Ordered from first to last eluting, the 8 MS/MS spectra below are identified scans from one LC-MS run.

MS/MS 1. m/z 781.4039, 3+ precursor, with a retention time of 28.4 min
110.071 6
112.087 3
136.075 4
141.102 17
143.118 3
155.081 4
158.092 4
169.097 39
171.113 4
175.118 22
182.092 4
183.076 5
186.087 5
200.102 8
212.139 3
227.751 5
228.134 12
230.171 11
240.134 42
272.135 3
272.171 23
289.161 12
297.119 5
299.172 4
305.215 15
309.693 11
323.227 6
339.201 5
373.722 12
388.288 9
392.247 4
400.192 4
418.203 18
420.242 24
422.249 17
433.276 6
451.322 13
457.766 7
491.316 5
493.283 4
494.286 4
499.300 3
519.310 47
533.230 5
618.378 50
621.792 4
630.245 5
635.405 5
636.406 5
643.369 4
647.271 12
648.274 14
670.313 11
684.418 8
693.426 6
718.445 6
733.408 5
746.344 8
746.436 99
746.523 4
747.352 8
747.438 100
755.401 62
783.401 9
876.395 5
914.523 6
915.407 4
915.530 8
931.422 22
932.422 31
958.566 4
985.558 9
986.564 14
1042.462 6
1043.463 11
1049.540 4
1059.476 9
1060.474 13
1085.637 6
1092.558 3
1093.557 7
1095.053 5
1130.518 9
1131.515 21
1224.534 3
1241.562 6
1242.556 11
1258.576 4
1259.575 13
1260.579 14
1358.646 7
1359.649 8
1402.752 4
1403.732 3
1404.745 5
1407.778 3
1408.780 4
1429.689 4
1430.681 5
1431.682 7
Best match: (+304.21)-DVVQPAAVQAQGQVNDENR
Reliability: 0.99
Mass error: -2.1 ppm; Intensity explained: 40%; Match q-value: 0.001; From protein: Protein LSM14 homolog B (LSM14B, Q9BX40)
Assigned peaks: 175.118 -> y1; 289.161 -> y2; 418.203 -> y3; 533.230 -> y4; 647.271 -> y5; 746.344 -> y6; 931.422 -> y8; 1059.476 -> y9; 1130.518 -> y10; 1258.576 -> y11; 420.242 -> b1; 519.310 -> b2; 618.378 -> b3; 746.436 -> b4; 914.523 -> b6; 985.558 -> b7; 158.092 -> y1-NH3; 272.135 -> y2-NH3; 400.192 -> y3-H2O; 630.245 -> y5-NH3; 1042.462 -> y9-NH3; 1241.562 -> y11-NH3; 670.313 -> y12-H2O²⁺; 392.247 -> a1; 491.316 -> a2; 718.445 -> a4; 240.134 -> int. PAA; 299.172 -> int. AVQ; 339.201 -> int. PAAV; 112.087 -> imm(R-NH3); 305.215 -> cleaved tag

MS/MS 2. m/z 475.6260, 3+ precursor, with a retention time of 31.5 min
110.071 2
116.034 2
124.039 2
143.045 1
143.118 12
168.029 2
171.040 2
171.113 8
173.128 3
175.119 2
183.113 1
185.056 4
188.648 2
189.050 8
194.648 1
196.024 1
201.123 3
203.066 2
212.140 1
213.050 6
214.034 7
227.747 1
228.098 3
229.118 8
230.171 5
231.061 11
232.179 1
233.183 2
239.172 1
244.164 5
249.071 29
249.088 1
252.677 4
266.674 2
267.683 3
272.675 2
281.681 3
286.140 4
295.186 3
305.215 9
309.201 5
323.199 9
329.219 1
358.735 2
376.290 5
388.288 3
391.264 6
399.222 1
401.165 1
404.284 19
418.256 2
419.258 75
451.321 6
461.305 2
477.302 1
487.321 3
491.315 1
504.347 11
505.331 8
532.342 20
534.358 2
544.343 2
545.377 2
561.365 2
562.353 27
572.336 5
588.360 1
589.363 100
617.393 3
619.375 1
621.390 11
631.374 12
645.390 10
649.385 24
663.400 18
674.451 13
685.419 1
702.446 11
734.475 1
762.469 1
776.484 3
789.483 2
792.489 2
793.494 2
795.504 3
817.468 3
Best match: (+304.21)-VTGSLET(-18.01)K(+304.21)
Reliability: 0.85
Close rivals: (+304.21)-VTGSLE(-18.01)TK(+304.21), probability 0.05
Too few site-determining ions to place the modification firmly.
Mass error: +2.1 ppm; Intensity explained: 28%; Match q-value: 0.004; From protein: Non-selective voltage-gated ion channel VDAC1 (VDAC1, P21796)
Assigned peaks for the leading candidate: 451.321 -> y1; 534.358 -> y2; 267.683 -> y2²⁺; 663.400 -> y3; 776.484 -> y4; 404.284 -> b1; 505.331 -> b2; 562.353 -> b3; 649.385 -> b4; 762.469 -> b5; 645.390 -> y3-H2O; 323.199 -> y3-H2O²⁺; 487.321 -> b2-H2O; 544.343 -> b3-H2O; 631.374 -> b4-H2O; 376.290 -> a1; 621.390 -> a4; 734.475 -> a5; 305.215 -> cleaved tag

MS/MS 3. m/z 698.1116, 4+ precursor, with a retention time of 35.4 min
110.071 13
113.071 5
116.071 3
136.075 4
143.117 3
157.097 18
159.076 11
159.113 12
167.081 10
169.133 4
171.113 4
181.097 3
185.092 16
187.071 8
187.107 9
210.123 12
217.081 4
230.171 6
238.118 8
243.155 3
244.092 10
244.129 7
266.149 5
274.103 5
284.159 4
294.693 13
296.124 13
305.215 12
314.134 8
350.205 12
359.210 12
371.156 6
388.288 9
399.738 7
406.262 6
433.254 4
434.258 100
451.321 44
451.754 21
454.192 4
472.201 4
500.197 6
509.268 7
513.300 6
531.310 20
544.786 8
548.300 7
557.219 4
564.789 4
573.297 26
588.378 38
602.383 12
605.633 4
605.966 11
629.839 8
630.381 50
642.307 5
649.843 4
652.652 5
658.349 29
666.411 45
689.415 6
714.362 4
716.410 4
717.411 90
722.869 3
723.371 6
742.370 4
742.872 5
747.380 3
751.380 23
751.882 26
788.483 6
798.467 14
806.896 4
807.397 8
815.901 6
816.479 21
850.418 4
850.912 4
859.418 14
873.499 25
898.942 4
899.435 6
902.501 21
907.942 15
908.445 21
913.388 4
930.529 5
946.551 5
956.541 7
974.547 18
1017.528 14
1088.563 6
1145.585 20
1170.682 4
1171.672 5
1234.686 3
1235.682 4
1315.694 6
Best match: (+304.21)-EPVSVGTPSEGEGLGADGQEHK(+304.21) at M+1
Reliability: 0.99
Intensity explained: 85%; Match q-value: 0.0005; From protein: SURP and G-patch domain-containing protein 2 (SUGP2, Q8IX01)
Assigned peaks: 451.321 -> y1; 588.378 -> y2; 294.693 -> y2²⁺; 359.210 -> y3²⁺; 902.501 -> y5; 451.754 -> y5²⁺; 1017.528 -> y6; 509.268 -> y6²⁺; 1088.563 -> y7; 544.786 -> y7²⁺; 1145.585 -> y8; 573.297 -> y8²⁺; 629.839 -> y9²⁺; 1315.694 -> y10; 658.349 -> y10²⁺; 722.869 -> y11²⁺; 751.380 -> y12²⁺; 815.901 -> y13²⁺; 859.418 -> y14²⁺; 907.942 -> y15²⁺; 605.633 -> y15³⁺; 434.258 -> b1; 531.310 -> b2; 630.381 -> b3; 717.411 -> b4; 816.479 -> b5; 873.499 -> b6; 974.547 -> b7; 350.205 -> y3-H2O²⁺; 564.789 -> y8-NH3²⁺; 714.362 -> y11-NH3²⁺; 742.370 -> y12-H2O²⁺; 742.872 -> y12-NH3²⁺; 806.896 -> y13-H2O²⁺; 807.397 -> y13-NH3²⁺; 850.418 -> y14-H2O²⁺; 850.912 -> y14-NH3²⁺; 898.942 -> y15-H2O²⁺; 899.435 -> y15-NH3²⁺; 513.300 -> b2-H2O; 798.467 -> b5-H2O; 956.541 -> b7-H2O; 406.262 -> a1; 602.383 -> a3; 689.415 -> a4; 788.483 -> a5; 946.551 -> a7; 143.117 -> int. GL-CO; 157.097 -> int. VG; 159.076 -> int. GT; 159.113 -> int. VS-CO; 167.081 -> int. PS-H2O; 171.113 -> int. GL; 185.092 -> int. PS; 187.071 -> int. EG; 187.107 -> int. VS; 217.081 -> int. SE; 244.092 -> int. GEG; 244.129 -> int. SVG; 266.149 -> int. PVS-H2O; 274.103 -> int. SEG; 284.159 -> int. PVS; 296.124 -> int. PSE-H2O; 314.134 -> int. PSE; 371.156 -> int. PSEG; 500.197 -> int. PSEGE; 557.219 -> int. PSEGEG; 110.071 -> imm(H); 305.215 -> cleaved tag; 605.966 -> y15³⁺ M+1; 723.371 -> y11²⁺ M+1; 751.882 -> y12²⁺ M+1; 908.445 -> y15²⁺ M+1

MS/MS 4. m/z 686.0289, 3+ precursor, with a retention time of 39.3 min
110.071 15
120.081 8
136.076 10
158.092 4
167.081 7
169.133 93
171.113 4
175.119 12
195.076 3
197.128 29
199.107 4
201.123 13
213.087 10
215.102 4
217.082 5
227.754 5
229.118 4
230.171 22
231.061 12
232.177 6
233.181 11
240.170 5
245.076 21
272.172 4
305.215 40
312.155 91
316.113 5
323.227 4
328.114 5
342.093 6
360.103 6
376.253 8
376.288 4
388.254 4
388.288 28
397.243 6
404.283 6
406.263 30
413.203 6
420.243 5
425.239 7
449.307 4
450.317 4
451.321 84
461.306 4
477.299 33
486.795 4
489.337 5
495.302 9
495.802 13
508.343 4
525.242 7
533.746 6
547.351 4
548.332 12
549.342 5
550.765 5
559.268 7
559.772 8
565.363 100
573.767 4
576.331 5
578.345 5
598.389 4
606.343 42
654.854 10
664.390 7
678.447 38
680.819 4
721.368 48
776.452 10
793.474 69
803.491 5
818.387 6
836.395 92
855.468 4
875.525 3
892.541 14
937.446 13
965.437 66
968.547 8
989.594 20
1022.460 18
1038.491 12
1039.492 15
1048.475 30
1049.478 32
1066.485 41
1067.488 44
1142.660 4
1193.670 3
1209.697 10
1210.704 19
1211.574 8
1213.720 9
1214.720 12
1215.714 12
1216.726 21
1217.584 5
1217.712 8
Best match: (+304.21)-TAEDDETPVDLNK(+304.21) at M+1
Reliability: 0.99
Intensity explained: 75%; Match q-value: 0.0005; From protein: Phosphatidylinositol 4-phosphate 3-kinase C2 domain-containing subunit alpha (PIK3C2A, O00443)
Assigned peaks: 451.321 -> y1; 565.363 -> y2; 678.447 -> y3; 793.474 -> y4; 397.243 -> y4²⁺; 892.541 -> y5; 989.594 -> y6; 495.302 -> y6²⁺; 406.263 -> b1; 477.299 -> b2; 606.343 -> b3; 721.368 -> b4; 836.395 -> b5; 965.437 -> b6; 1066.485 -> b7; 547.351 -> y2-H2O; 548.332 -> y2-NH3; 776.452 -> y4-NH3; 818.387 -> b5-H2O; 1048.475 -> b7-H2O; 449.307 -> a2; 578.345 -> a3; 937.446 -> a6; 1038.491 -> a7; 169.133 -> int. PV-CO; 171.113 -> int. TP-CO; 197.128 -> int. PV; 199.107 -> int. TP; 201.123 -> int. DL-CO; 215.102 -> int. VD; 217.082 -> int. ED-CO; 229.118 -> int. DL; 231.061 -> int. DD; 245.076 -> int. ED; 312.155 -> int. PVD; 316.113 -> int. AED; 342.093 -> int. EDD-H2O; 360.103 -> int. EDD; 413.203 -> int. TPVD; 425.239 -> int. PVDL; 305.215 -> cleaved tag; 495.802 -> y6²⁺ M+1; 1039.492 -> a7 M+1; 1049.478 -> b7-H2O M+1; 1067.488 -> b7 M+1

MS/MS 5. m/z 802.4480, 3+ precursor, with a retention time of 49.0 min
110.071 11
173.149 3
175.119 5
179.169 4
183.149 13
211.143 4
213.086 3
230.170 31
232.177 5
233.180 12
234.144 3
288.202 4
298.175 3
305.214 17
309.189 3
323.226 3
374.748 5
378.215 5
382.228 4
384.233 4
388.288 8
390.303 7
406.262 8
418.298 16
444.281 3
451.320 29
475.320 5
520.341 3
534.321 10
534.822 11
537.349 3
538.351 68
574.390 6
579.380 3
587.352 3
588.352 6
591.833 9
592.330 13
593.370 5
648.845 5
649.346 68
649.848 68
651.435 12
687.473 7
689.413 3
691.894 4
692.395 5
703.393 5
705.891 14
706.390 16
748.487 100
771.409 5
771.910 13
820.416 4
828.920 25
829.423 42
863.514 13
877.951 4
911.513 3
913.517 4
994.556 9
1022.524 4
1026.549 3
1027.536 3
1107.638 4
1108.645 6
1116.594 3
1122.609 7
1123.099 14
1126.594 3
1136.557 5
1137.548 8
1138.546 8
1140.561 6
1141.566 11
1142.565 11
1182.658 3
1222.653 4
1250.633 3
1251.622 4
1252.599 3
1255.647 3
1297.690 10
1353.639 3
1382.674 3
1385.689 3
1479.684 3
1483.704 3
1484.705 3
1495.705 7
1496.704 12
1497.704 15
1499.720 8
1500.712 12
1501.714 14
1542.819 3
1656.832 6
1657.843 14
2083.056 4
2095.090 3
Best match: (+304.21)-TK(+304.21)NDDDIMDPISK(+304.21) at M+1
Reliability: 0.99
Intensity explained: 59%; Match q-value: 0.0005; From protein: Serine/threonine-protein phosphatase 4 regulatory subunit 3A (PPP4R3A, Q6IN85)
Assigned peaks: 451.320 -> y1; 538.351 -> y2; 651.435 -> y3; 748.487 -> y4; 374.748 -> y4²⁺; 863.514 -> y5; 994.556 -> y6; 1107.638 -> y7; 406.262 -> b1; 534.321 -> b4²⁺; 1182.658 -> b5; 591.833 -> b5²⁺; 1297.690 -> b6; 649.346 -> b6²⁺; 705.891 -> b7²⁺; 771.409 -> b8²⁺; 1656.832 -> b9; 828.920 -> b9²⁺; 520.341 -> y2-H2O; 820.416 -> b9-NH3²⁺; 298.175 -> int. PIS; 305.214 -> cleaved tag; 534.822 -> b4²⁺ M+1; 592.330 -> b5²⁺ M+1; 649.848 -> b6²⁺ M+1; 706.390 -> b7²⁺ M+1; 771.910 -> b8²⁺ M+1; 829.423 -> b9²⁺ M+1; 1108.645 -> y7 M+1; 1657.843 -> b9 M+1

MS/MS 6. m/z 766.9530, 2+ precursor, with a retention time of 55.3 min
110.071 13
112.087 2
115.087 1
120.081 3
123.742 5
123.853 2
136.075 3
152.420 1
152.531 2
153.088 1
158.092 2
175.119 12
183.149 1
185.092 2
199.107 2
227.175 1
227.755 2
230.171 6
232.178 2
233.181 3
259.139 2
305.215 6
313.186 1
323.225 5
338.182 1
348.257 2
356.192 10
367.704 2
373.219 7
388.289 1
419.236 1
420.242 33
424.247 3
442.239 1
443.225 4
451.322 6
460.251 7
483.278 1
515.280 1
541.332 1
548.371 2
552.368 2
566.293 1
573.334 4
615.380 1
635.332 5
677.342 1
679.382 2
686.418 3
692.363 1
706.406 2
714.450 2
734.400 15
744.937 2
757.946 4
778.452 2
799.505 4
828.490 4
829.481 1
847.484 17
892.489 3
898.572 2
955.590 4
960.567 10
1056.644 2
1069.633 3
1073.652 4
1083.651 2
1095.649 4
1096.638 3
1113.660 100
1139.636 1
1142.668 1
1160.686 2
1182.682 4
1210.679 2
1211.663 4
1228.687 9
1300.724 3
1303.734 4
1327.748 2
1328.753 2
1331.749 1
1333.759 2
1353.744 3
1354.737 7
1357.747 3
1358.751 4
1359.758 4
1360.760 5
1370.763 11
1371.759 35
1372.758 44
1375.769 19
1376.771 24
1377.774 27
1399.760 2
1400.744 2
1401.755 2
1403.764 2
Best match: (+304.21)-N(+0.98)GTGVLILSPTR
Reliability: 0.99
Mass error: +1.3 ppm; Intensity explained: 46%; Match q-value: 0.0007; From protein: ATP-dependent RNA helicase DDX18 (DDX18, Q9NVP1)
Assigned peaks: 175.119 -> y1; 373.219 -> y3; 460.251 -> y4; 573.334 -> y5; 686.418 -> y6; 799.505 -> y7; 898.572 -> y8; 955.590 -> y9; 1056.644 -> y10; 1113.660 -> y11; 420.242 -> b1; 635.332 -> b4; 734.400 -> b5; 847.484 -> b6; 960.567 -> b7; 1073.652 -> b8; 1160.686 -> b9; 158.092 -> y1-NH3; 259.139 -> y2-NH3; 356.192 -> y3-NH3; 442.239 -> y4-H2O; 443.225 -> y4-NH3; 1095.649 -> y11-H2O; 1096.638 -> y11-NH3; 829.481 -> b6-H2O; 1142.668 -> b9-H2O; 706.406 -> a5; 757.946 -> parent-H2O²⁺; 185.092 -> int. SP; 199.107 -> int. PT; 227.175 -> int. LI; 112.087 -> imm(R-NH3); 305.215 -> cleaved tag

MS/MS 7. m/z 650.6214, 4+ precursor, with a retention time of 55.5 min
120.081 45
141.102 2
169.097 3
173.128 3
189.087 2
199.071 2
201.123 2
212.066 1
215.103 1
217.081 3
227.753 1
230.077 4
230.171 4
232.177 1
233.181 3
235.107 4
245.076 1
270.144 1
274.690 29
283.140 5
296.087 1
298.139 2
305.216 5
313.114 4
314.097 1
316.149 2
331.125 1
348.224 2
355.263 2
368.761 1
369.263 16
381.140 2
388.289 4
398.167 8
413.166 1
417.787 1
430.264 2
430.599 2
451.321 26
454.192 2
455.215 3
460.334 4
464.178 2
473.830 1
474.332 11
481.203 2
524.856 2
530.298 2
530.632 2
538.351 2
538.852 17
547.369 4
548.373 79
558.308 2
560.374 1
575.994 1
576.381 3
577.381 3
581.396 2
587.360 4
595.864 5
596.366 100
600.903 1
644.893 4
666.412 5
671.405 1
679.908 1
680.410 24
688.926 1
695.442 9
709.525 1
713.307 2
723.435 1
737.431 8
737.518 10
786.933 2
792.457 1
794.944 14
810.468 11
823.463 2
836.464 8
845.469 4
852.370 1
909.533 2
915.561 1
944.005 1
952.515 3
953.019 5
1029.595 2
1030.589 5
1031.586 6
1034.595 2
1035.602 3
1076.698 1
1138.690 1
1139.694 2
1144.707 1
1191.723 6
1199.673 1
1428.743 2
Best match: (+304.21)-K(+304.21)PIEDPANDTVDFPK(+304.21) at M+1
Reliability: 0.99
Intensity explained: 82%; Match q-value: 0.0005; From protein: Catenin delta-1 (CTNND1, O60716)
Assigned peaks: 451.321 -> y1; 548.373 -> y2; 274.690 -> y2²⁺; 695.442 -> y3; 348.224 -> y3²⁺; 810.468 -> y4; 909.533 -> y5; 737.518 -> b1; 369.263 -> b1²⁺; 417.787 -> b2²⁺; 474.332 -> b3²⁺; 1076.698 -> b4; 538.852 -> b4²⁺; 1191.723 -> b5; 596.366 -> b5²⁺; 644.893 -> b6²⁺; 680.410 -> b7²⁺; 737.431 -> b8²⁺; 794.944 -> b9²⁺; 845.469 -> b10²⁺; 952.515 -> b12²⁺; 792.457 -> y4-H2O; 587.360 -> b5-H2O²⁺; 671.405 -> b7-H2O²⁺; 836.464 -> b10-H2O²⁺; 944.005 -> b12-NH3²⁺; 709.525 -> a1; 141.102 -> int. PA-CO; 169.097 -> int. PA; 173.128 -> int. TV-CO; 189.087 -> int. DT-CO; 199.071 -> int. DT-H2O; 201.123 -> int. TV; 215.103 -> int. VD; 217.081 -> int. DT; 230.077 -> int. ND; 245.076 -> int. ED; 283.140 -> int. PAN; 298.139 -> int. DTV-H2O; 313.114 -> int. NDT-H2O; 316.149 -> int. DTV; 331.125 -> int. NDT; 398.167 -> int. DPAN; 413.166 -> int. EDPA; 455.215 -> int. PIED; 120.081 -> imm(F); 305.216 -> cleaved tag; 953.019 -> b12²⁺ M+1

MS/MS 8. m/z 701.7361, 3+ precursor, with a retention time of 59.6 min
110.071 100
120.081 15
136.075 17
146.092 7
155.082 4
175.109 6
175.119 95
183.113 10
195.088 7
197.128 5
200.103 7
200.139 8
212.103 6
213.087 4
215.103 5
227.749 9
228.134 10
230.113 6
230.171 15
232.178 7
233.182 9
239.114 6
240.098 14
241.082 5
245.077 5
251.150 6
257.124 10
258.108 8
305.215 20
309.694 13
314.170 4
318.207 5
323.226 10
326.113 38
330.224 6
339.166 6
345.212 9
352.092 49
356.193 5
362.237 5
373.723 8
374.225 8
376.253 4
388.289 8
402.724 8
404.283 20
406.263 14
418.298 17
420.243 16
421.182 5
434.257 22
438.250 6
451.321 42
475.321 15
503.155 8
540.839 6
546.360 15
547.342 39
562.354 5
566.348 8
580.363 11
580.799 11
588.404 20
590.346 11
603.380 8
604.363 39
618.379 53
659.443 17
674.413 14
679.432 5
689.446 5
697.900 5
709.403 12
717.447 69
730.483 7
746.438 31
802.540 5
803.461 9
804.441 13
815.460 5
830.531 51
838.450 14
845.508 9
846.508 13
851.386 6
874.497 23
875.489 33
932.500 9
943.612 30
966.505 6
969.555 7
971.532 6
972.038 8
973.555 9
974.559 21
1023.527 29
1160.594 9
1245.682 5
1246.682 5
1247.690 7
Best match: (+304.21)-VAELILHGQEEEK(+304.21)
Reliability: 0.99
Mass error: -0.2 ppm; Intensity explained: 34%; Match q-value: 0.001; From protein: Protein NOXP20 (FAM114A1, Q8IWE2)
Assigned peaks: 451.321 -> y1; 580.363 -> y2; 709.403 -> y3; 838.450 -> y4; 966.505 -> y5; 1023.527 -> y6; 1160.594 -> y7; 580.799 -> y7²⁺; 404.283 -> b1; 475.321 -> b2; 604.363 -> b3; 717.447 -> b4; 830.531 -> b5; 943.612 -> b6; 540.839 -> b7²⁺; 697.900 -> b10²⁺; 562.354 -> y2-H2O; 802.540 -> a5; 314.170 -> int. AEL; 110.071 -> imm(H); 305.215 -> cleaved tag

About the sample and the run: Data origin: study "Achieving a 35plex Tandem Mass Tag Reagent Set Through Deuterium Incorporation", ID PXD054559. The biological source of the sample is Homo sapiens. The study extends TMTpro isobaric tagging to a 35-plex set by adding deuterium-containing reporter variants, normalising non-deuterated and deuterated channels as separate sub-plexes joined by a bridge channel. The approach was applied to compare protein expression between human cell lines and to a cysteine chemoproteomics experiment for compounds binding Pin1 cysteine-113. Cell lysis in 8 M urea/EPPS, reduction (TCEP), alkylation (iodoacetamide), chloroform-methanol precipitation, Lys-C/trypsin digestion, TMTpro/TMTproD labelling with bridge channel, pooling, Sep-Pak desalting; Orbitrap Exploris 480 / Eclipse LC-MS/MS. Digestion was done with trypsin. Fragmentation technique: HCD.